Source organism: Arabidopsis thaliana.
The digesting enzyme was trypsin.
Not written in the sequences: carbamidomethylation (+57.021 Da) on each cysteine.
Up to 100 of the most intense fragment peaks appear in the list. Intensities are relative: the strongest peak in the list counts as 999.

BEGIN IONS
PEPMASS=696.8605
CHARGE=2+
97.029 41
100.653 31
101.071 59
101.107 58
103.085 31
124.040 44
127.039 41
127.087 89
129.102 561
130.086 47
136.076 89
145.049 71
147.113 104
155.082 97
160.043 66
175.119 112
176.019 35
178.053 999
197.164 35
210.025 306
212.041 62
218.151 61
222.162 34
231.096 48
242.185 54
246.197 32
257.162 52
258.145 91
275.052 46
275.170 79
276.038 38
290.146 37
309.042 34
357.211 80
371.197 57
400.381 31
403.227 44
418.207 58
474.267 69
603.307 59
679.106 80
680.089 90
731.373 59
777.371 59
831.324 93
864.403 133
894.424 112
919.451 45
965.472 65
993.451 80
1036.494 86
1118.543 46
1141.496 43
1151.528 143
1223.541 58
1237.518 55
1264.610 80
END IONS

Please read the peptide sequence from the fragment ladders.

Since the precursor at m/z 696.8605 has charge 2+, its neutral mass is 1391.706 Da.

Reading from the C-terminal end, the y series starts at water plus a proton (19.018):
y1 147.113: +128.095 = K
y2 275.170: +128.057 = Q
y3 403.227: +128.057 = Q
y4 474.267: +71.040 = A
y5 603.307: +129.040 = E
y6 731.373: +128.066 = Q
y7 894.424: +163.051 = Y
y8 965.472: +71.048 = A
y9 1036.494: +71.022 = A
y10 1151.528: +115.034 = D
y11 1264.610: +113.082 = L/I
Gap between the last y ion and the whole peptide (MH+): 128.10 = K

b ions in order from the N-terminus, measured from a proton (1.007):
b2 242.185: +241.178 = a gap (could be K + L/I, in either order)
b3 357.211: +115.026 = D
b 919.451: +562.240 = a gap, not read here
b 1118.543: +199.092 = a gap (could be A + Q, in either order)
Beyond the last b ion, up to the whole peptide (MH+, less water): 256.16 = a gap (could be K + Q, in either order)

Spectrum assigned to KLDAAYQEAQQK (calc. 1391.704 Da). These steps cannot tell L from I.

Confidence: 0.99
Peak labels: 101.071 = Q immonium, 101.107 = a1+, 129.102 = y1-H2O+, 130.086 = y1-NH3+, 136.076 = Y immonium, 147.113 = y1+, 242.185 = b2+, 257.162 = y2-H2O+, 258.145 = y2-NH3+, 275.170 = y2+, 357.211 = b3+, 403.227 = y3+, 474.267 = y4+, 603.307 = y5+, 731.373 = y6+, 894.424 = y7+, 919.451 = b8+, 965.472 = y8+, 1036.494 = y9+, 1118.543 = b10+, 1151.528 = y10+, 1264.610 = y11+